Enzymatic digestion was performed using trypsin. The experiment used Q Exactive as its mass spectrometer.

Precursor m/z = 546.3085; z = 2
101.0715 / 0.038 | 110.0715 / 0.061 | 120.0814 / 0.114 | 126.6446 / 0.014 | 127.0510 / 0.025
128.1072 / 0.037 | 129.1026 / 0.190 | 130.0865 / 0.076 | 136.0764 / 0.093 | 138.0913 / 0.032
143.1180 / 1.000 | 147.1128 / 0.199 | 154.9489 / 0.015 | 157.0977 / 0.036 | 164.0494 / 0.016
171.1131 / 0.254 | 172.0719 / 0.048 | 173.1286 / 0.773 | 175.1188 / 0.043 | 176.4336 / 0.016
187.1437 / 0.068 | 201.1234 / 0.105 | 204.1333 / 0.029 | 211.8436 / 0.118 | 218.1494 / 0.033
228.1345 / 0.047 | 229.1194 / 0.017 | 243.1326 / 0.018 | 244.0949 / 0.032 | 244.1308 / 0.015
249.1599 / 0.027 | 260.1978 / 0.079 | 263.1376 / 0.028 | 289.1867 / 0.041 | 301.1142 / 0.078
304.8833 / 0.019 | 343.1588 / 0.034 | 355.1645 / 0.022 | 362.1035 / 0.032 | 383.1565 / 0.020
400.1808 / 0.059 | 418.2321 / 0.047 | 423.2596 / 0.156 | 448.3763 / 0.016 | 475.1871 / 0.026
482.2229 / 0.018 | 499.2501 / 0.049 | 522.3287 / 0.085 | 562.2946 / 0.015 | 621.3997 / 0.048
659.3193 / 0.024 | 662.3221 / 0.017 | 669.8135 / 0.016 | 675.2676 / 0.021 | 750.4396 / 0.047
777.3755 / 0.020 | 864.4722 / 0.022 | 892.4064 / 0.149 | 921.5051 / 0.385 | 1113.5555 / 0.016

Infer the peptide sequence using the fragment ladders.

The precursor m/z of 546.3085 at charge 2+ translates to a neutral mass of 1090.602 Da.

Stepping through the y ions from the C-terminus, beginning from water plus a proton (19.018):
y1 147.1128: +128.0950 = K
y2 260.1978: +113.0850 = L/I
y3 423.2596: +163.0618 = Y
y4 522.3287: +99.0691 = V
y5 621.3997: +99.0710 = V
y6 750.4396: +129.0399 = E
y8 921.5051: +171.0655 = possibly G + N (order not shown)
From the last y ion up to MH+: 170.10 = possibly A + V, or G + L/I (order not shown)

b ions read from the N-terminal end; the starting point is a proton (1.007):
b2 171.1131: +170.1058 = possibly A + V, or G + L/I (order not shown)
b3 228.1345: +57.0214 = G

Given the precursor mass, the b ion at 228.1345 and the y ion at 750.4396 break bonds that are 114.04 apart: N

These singly charged ions give only part of the sequence: {170.1058}GNEVVYLK. Any L could be I.

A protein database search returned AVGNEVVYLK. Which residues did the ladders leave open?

The gap of 170.1058 is AV, calculated 170.106.
Calculated mass 1090.602 Da; observed 1090.602 Da.

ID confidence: 0.99
Interpreted peaks: y1-H2O at 129.10; y1-NH3 at 130.09; imm. Y at 136.08; a2 at 143.12; y1 at 147.11; internal-VG at 157.10; b2 at 171.11; internal-GN at 172.07; internal-EV-CO at 201.12; b3 at 228.13; internal-EV at 229.12; internal-NE at 244.09; y2 at 260.20; internal-VY at 263.14; internal-GNE at 301.11; internal-NEV at 343.16; internal-VGNE at 400.18; y3 at 423.26; y4 at 522.33; y5 at 621.40; y6 at 750.44; y8 at 921.51